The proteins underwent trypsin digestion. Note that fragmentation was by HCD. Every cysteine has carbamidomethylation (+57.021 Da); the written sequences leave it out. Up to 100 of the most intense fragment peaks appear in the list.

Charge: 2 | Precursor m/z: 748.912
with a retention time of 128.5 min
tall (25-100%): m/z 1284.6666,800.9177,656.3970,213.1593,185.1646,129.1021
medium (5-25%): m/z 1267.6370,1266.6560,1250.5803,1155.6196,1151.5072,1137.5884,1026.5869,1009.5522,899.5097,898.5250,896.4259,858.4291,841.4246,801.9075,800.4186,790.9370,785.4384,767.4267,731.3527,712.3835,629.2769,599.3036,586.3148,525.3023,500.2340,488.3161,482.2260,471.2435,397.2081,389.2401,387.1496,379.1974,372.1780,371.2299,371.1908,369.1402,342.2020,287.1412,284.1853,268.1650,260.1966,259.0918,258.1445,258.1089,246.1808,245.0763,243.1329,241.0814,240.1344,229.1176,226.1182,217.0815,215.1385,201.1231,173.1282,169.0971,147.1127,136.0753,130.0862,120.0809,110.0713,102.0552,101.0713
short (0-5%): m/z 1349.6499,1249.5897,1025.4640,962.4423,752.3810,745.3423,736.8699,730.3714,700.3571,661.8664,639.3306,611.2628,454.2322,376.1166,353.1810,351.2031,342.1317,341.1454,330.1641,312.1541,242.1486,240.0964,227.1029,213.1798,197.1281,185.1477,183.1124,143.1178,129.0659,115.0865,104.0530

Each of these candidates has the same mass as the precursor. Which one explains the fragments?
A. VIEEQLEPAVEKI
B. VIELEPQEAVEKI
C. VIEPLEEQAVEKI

Answer: A (VIEEQLEPAVEKI).

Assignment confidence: 99%
Peak assignments: {"185.1646": "a2", "656.3970": "y6", "213.1593": "b2", "1284.6666": "y11", "369.1402": "EEQ-H2O internal", "785.4384": "y7", "898.5250": "y8", "1155.6196": "y10", "525.3023": "PAVEK internal", "342.2020": "b3", "240.1344": "EK-H2O internal", "260.1966": "y2", "397.2081": "EPAV internal", "389.2401": "y3", "767.4267": "y7-H2O", "201.1231": "VE-CO internal", "243.1329": "IE internal", "1026.5869": "y9", "387.1496": "EEQ internal", "599.3036": "b5", "1009.5522": "y9-NH3", "259.0918": "EE internal", "241.0814": "EE-H2O internal", "500.2340": "IEEQ internal", "169.0971": "PA internal", "101.0713": "Imm-Q", "1266.6560": "y11-H2O", "268.1650": "PAV internal", "712.3835": "b6", "841.4246": "b7", "371.1908": "EQL internal", "471.2435": "b4", "371.2299": "y3-H2O", "229.1176": "VE internal", "215.1385": "IE-CO internal", "258.1445": "EK internal", "258.1089": "EQ internal", "1267.6370": "y11-NH3", "102.0552": "Imm-E", "372.1780": "IEE internal", "353.1810": "EQL-H2O internal", "242.1486": "QL internal", "240.0964": "EQ-H2O internal", "227.1029": "EP internal"}